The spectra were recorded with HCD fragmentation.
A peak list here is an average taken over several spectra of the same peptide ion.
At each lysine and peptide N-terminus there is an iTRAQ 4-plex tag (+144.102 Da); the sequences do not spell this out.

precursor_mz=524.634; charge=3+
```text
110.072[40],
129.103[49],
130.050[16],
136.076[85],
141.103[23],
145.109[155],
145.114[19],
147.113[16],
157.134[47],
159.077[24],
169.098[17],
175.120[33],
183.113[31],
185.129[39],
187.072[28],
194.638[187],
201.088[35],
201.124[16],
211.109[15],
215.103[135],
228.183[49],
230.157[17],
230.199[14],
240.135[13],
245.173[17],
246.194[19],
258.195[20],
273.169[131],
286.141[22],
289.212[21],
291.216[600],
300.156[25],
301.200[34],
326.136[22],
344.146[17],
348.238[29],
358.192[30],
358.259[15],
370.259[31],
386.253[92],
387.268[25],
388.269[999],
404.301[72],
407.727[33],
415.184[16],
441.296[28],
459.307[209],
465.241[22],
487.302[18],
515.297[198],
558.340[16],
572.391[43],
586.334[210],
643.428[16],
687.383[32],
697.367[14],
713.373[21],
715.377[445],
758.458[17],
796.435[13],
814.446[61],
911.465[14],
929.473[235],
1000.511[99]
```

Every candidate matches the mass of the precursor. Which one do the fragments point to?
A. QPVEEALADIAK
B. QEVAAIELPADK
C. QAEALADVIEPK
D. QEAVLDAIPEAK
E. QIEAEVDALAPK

E (QIEAEVDALAPK). b and y ions matched: 3 for A, 2 for B, 4 for C, 2 for D and 16 for E.

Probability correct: 99%
Annotation:
AP-CO internal: 141.103
tag ion: 145.109
AL-CO internal: 157.134
DA-CO internal: 159.077
AP internal: 169.098
AL internal: 185.129
DA internal: 187.072
y2++: 194.638
EA internal: 201.088
VD internal: 215.103
y3++: 230.157
a1+: 245.173
b1+: 273.169
VDA internal: 286.141
y1+: 291.216
AEV internal: 300.156
EVD-H2O internal: 326.136
EVD internal: 344.146
a2+: 358.259
y2-H2O+: 370.259
b2+: 386.253
y2+: 388.269
AEVD internal: 415.184
y3-H2O+: 441.296
y3+: 459.307
a3+: 487.302
b3+: 515.297
a4+: 558.340
y4+: 572.391
b4+: 586.334
y5+: 643.428
a5+: 687.383
b5-H2O+: 697.367
b5+: 715.377
y6+: 758.458
b6-H2O+: 796.435
b6+: 814.446
b7-H2O+: 911.465
b7+: 929.473
b8+: 1000.511